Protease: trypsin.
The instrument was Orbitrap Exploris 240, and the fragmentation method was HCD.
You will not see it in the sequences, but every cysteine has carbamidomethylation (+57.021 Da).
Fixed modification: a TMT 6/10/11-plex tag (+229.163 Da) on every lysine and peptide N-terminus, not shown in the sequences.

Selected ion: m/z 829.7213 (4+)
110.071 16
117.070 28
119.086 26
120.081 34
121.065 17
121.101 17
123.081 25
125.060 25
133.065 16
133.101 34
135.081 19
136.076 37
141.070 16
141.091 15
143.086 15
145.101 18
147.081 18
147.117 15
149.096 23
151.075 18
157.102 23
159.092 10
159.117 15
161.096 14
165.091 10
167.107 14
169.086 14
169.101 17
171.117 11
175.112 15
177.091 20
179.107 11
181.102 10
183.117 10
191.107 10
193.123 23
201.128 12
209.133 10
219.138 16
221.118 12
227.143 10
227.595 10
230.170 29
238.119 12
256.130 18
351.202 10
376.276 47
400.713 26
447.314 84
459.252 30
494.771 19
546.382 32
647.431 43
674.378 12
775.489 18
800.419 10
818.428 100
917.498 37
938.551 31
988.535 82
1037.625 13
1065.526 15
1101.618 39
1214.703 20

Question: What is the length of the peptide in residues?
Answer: Number of residues: 27.

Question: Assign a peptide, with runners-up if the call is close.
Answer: AIMESGVALLPGTIFSFSEVVYQTVAK 99%

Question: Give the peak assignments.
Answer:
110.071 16 ?
117.070 28 ?
119.086 26 ?
120.081 34 imm F
121.065 17 ?
121.101 17 ?
123.081 25 ?
125.060 25 ?
133.065 16 ?
133.101 34 ?
135.081 19 ?
136.076 37 imm Y
141.070 16 ?
141.091 15 ?
143.086 15 ?
145.101 18 ?
147.081 18 ?
147.117 15 ?
149.096 23 ?
151.075 18 ?
157.102 23 ?
159.092 10 ?
159.117 15 ?
161.096 14 ?
165.091 10 ?
167.107 14 ?
169.086 14 ?
169.101 17 ?
171.117 11 ?
175.112 15 ?
177.091 20 ?
179.107 11 ?
181.102 10 ?
183.117 10 ?
191.107 10 ?
193.123 23 ?
201.128 12 ?
209.133 10 ?
219.138 16 ?
221.118 12 ?
227.143 10 ?
227.595 10 ?
230.170 29 intact tag
238.119 12 int(PGT-H2O)
256.130 18 int(PGT)
351.202 10 ?
376.276 47 y1
400.713 26 ?
447.314 84 y2
459.252 30 ?
494.771 19 ?
546.382 32 y3
647.431 43 y4
674.378 12 b4
775.489 18 y5
800.419 10 b6-H2O
818.428 100 b6
917.498 37 b7
938.551 31 y6
988.535 82 b8
1037.625 13 y7
1065.526 15 ?
1101.618 39 b9
1214.703 20 b10

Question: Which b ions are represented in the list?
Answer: b4, b6, b7, b8, b9 and b10.

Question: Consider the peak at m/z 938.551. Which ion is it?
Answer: m/z 938.551 is assigned as y6, that is, the last 6 residues (YQTVAK), charge 1+.

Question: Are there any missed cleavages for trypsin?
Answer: None.